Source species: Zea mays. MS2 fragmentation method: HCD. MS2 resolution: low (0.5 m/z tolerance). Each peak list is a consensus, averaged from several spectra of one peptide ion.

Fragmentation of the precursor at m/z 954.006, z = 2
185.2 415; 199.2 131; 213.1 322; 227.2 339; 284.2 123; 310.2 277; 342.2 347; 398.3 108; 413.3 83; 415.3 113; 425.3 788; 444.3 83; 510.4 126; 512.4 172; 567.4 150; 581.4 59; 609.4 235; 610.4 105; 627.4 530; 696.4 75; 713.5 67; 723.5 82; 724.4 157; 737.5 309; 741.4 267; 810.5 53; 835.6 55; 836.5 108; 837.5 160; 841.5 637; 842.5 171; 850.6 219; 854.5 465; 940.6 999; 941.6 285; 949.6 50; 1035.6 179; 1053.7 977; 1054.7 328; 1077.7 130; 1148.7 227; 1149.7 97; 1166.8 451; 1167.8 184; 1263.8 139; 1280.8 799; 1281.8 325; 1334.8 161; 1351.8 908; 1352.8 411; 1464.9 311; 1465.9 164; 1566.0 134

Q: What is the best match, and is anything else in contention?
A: DPETLANLIVC[+57.0215]NLHLGK
ID confidence: 0.99

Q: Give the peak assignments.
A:
185.2 → a2
213.1 → b2
342.2 → b3
415.3 → a4
425.3 → b4-H2O
567.4 → y5
609.4 → b6-H2O
610.4 → b6-H2O M+1
627.4 → b6
713.5 → a7
723.5 → b7-H2O
724.4 → b7-NH3
741.4 → b7
836.5 → b8-H2O
837.5 → b8-NH3
841.5 → y7
842.5 → y7 M+1
854.5 → b8
940.6 → y8
941.6 → y8 M+1
949.6 → b9-H2O
1035.6 → y9-H2O
1053.7 → y9
1054.7 → y9 M+1
1166.8 → y10
1167.8 → y10 M+1
1263.8 → y11-NH3
1280.8 → y11
1281.8 → y11 M+1
1334.8 → y12-NH3
1351.8 → y12
1352.8 → y12 M+1
1464.9 → y13
1465.9 → y13 M+1
1566.0 → y14

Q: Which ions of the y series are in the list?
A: y5, y7, y8, y9, y10, y11, y12, y13 and y14.

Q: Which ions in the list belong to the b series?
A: b2, b3, b6, b7 and b8.

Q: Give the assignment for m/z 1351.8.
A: m/z 1351.8 is y12: the last 12 residues (ANLIVCNLHLGK), charge 1+.